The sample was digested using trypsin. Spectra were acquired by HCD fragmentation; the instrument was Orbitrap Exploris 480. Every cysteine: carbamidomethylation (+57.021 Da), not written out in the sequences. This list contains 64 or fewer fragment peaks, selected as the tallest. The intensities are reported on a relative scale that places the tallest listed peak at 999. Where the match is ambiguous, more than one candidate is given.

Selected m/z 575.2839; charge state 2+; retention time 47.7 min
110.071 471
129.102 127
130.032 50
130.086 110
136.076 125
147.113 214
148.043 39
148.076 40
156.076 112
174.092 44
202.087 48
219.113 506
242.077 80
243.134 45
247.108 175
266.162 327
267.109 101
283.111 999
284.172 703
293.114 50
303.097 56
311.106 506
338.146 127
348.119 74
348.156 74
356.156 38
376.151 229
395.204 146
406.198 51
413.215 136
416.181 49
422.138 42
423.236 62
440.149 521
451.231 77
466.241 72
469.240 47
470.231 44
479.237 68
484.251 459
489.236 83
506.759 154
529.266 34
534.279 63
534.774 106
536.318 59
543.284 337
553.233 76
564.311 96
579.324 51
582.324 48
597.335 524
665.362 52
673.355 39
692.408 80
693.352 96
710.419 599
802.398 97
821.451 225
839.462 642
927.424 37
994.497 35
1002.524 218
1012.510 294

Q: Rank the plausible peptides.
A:
  M[+15.9949]YELLAEHK: secure, 99%

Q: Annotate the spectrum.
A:
- imm. H, 110.07
- y1-H2O, 129.10
- y1-NH3, 130.09
- imm. Y, 136.08
- y1, 147.11
- internal EL, 243.13
- b2-CH4SO, 247.11
- y2-H2O, 266.16
- internal EH, 267.11
- a2, 283.11
- y2, 284.17
- internal YE, 293.11
- b2, 311.11
- internal AEH, 338.15
- b3-CH4SO, 376.15
- y3-H2O, 395.20
- internal YEL, 406.20
- y3, 413.22
- b3-H2O, 422.14
- b3, 440.15
- internal LAEH, 451.23
- y4-H2O, 466.24
- y4, 484.25
- b4-CH4SO, 489.24
- parent-CH4SO(2+), 543.28
- b4, 553.23
- y5-H2O, 579.32
- y5, 597.34
- b6-CH4SO, 673.36
- y6-H2O, 692.41
- y6, 710.42
- b7-CH4SO, 802.40
- y7-H2O, 821.45
- y7, 839.46
- y8, 1002.52